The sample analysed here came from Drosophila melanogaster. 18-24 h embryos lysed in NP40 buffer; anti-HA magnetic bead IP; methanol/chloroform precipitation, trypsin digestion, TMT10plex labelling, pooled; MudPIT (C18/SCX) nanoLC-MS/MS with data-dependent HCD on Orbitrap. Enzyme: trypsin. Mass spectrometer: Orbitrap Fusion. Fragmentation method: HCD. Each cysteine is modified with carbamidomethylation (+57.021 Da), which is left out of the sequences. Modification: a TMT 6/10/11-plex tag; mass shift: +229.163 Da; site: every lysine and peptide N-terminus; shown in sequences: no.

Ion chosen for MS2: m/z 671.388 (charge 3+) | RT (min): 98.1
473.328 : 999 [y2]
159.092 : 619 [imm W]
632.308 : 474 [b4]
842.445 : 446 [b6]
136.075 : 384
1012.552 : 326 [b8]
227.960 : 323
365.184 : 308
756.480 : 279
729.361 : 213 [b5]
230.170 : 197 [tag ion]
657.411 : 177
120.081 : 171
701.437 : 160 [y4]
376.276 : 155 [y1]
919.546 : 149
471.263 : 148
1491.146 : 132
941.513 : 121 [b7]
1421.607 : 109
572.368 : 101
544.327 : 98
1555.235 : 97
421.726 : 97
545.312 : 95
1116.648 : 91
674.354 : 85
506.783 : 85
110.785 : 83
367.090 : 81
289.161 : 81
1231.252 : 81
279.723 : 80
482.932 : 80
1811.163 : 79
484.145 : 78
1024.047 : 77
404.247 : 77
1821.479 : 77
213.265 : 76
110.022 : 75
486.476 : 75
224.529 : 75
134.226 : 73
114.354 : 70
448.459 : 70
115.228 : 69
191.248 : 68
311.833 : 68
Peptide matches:
1. GETDPLVAWLEVPK [0.99]
Modified residues: only the fixed ones
Formula: C88[13C]8H152N18[15N]2O26
Monoisotopic mass: 2011.1396 Da
Intensity explained: 45%
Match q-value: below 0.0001
Protein: Polyprenal reductase (CG7840, Q9VLP9)
Position in protein: 66-79
Measured neutral mass: 2011.142 Da